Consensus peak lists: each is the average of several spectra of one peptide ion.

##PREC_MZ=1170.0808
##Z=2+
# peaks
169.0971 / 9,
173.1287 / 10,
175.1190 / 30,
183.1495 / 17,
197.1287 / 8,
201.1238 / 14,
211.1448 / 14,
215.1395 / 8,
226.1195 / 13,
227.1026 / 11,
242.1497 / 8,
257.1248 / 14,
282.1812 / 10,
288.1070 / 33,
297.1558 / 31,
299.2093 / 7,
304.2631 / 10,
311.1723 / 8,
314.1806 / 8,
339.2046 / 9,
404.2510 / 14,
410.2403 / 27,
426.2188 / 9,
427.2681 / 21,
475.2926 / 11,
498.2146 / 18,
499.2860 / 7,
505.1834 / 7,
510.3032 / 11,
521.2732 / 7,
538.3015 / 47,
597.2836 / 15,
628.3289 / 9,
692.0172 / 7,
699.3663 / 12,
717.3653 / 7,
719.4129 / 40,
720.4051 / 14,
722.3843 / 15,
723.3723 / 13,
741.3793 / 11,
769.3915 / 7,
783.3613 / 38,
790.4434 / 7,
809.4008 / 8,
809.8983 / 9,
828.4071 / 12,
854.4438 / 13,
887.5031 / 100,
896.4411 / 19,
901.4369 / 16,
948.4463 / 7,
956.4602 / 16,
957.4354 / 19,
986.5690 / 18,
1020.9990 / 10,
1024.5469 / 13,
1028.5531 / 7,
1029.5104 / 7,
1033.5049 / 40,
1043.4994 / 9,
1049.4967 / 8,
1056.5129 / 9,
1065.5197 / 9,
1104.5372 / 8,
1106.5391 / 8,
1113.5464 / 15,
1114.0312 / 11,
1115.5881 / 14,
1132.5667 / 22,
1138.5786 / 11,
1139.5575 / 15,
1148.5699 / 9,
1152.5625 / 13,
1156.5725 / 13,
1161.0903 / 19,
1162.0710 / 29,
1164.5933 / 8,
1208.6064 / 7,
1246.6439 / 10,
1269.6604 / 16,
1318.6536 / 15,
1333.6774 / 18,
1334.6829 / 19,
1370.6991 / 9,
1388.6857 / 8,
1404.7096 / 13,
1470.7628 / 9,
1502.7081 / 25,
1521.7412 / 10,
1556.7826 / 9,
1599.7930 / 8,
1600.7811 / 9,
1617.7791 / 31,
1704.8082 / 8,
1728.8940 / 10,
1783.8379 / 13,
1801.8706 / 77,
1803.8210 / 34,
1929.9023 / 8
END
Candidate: LPAQQPSPW(ox)WVHLWVC(cam)YR, probability 0.70 / LPAQQPSPWW(ox)VHLWVC(cam)YR, probability 0.20 / LPAQQPSP(ox)WWVHLWVC(cam)YR, probability 0.05
Localization is not certain.
Organism: Escherichia coli
What each peak is (top candidate): y13+ at 1801.8706; b5+ at 538.3015; y7+ at 1033.5049; y5+ at 783.3613; y11+ at 1617.7791; int. PAQ at 297.1558; y1+ at 175.1190; b4+ at 410.2403; y8+ at 1132.5667; precursor-H2O++ at 1161.0903; y6+ at 896.4411; y3+ at 498.2146; a2+ at 183.1495; y14-H2O++ at 956.4602; y13++ at 901.4369; b7+ at 722.3843; y17++ at 1113.5464; y9+ at 1318.6536; y4+ at 597.2836; b2+ at 211.1448; y13-H2O+ at 1783.8379; a5+ at 510.3032; y17++ iso1 at 1114.0312; b3+ at 282.1812; y11++ iso1 at 809.8983; b13+ at 1556.7826; y16-NH3++ at 1056.5129; y12+ at 1704.8082; y17-H2O++ at 1104.5372; y11++ at 809.4008; y14+ at 1929.9023; b5-NH3+ at 521.2732

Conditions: The specimen is from Escherichia coli. The data were collected using HCD fragmentation.